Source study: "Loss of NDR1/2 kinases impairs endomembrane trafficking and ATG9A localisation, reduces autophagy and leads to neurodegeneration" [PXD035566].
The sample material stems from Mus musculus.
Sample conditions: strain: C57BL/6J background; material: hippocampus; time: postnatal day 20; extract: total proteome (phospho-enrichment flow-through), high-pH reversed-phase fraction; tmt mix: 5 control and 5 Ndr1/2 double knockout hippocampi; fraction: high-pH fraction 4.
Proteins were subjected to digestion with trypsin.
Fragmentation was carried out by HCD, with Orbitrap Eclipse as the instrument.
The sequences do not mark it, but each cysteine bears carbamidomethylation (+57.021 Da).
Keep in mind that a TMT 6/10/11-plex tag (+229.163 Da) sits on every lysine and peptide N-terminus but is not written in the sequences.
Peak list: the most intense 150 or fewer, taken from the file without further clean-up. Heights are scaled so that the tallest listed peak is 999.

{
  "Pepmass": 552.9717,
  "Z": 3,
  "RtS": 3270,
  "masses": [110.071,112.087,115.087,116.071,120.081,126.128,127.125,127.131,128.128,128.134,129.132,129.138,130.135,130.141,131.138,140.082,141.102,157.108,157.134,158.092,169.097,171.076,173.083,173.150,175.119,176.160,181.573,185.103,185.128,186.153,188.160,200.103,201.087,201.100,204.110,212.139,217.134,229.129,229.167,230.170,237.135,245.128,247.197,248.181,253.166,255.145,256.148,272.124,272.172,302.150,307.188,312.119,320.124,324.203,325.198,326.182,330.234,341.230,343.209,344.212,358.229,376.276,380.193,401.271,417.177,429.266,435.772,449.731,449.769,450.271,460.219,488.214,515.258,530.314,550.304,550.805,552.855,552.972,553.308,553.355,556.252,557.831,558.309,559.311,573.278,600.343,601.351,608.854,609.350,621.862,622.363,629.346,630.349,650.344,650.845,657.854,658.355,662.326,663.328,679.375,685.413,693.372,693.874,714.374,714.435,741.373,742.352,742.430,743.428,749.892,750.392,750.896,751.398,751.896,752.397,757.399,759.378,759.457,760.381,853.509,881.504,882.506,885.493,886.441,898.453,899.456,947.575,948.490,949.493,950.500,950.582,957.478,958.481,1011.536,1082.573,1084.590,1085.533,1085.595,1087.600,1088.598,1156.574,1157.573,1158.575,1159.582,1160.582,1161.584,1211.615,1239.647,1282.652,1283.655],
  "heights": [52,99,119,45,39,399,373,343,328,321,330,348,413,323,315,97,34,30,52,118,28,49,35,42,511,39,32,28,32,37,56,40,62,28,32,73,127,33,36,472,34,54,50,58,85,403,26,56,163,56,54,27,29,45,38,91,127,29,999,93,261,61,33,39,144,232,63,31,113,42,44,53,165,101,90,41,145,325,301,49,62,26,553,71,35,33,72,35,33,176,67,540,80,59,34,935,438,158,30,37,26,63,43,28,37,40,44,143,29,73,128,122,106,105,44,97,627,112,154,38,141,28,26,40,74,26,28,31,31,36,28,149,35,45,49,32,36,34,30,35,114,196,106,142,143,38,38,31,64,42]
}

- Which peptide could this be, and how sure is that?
  QAEALRPFGDAPR - near certain

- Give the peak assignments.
  343.209	y3
657.854	b10^2+
759.378	y7
558.309	b3
629.346	b4
175.119	y1
230.170	tag ion
658.355	b10^2+ isotope
130.135	reporter
255.145	y2-NH3
126.128	reporter
127.125	reporter
129.138	reporter
127.131	reporter
129.132	reporter
128.128	reporter
552.972	parent^3+
130.141	reporter
128.134	reporter
131.138	reporter
553.308	parent^3+ isotope
358.229	b1
429.266	b2
515.258	y5
272.172	y2
662.326	y6
760.381	y7 isotope
417.177	int PFGD
742.430	b5
881.504	b6-NH3
217.134	int PF-CO
330.234	a1
158.092	y1-NH3
449.769	b6^2+
530.314	a3
112.087	immonium R-NH3
344.212	y3 isotope
326.182	y3-NH3
550.304	y10^2+
630.349	b4 isotope
898.453	y8-NH3
601.351	a4
559.311	b3 isotope
1282.652	y12-NH3
693.372	b11^2+
201.087	int AE
650.344	y12^2+
272.124	int AEA
302.150	int PFG
245.128	int PF
488.214	int PFGDA
157.134	int AL-CO
1082.573	y10-NH3
1011.536	y9-NH3
742.352	y7-NH3
693.874	b11^2+ isotope
1283.655	y12-NH3 isotope
450.271	b6^2+ isotope
550.805	y10^2+ isotope
741.373	y7-H2O
401.271	a2
120.081	immonium F
1211.615	y11-NH3
325.198	y3-H2O
714.435	a5
650.845	y12^2+ isotope
141.102	int AP-CO
600.343	b9^2+
380.193	y7^2+
185.128	int AL
449.731	y8-NH3^2+
663.328	y6 isotope
157.108	y1-H2O
320.124	int FGD
743.428	b5 isotope
341.230	int ALR
169.097	int AP
882.506	b6-NH3 isotope
256.148	y2-NH3 isotope
899.456	y8-NH3 isotope

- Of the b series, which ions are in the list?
  b1, b2, b3, b4, b5, b6, b9, b10 and b11.

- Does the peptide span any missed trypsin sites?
  Count: 0.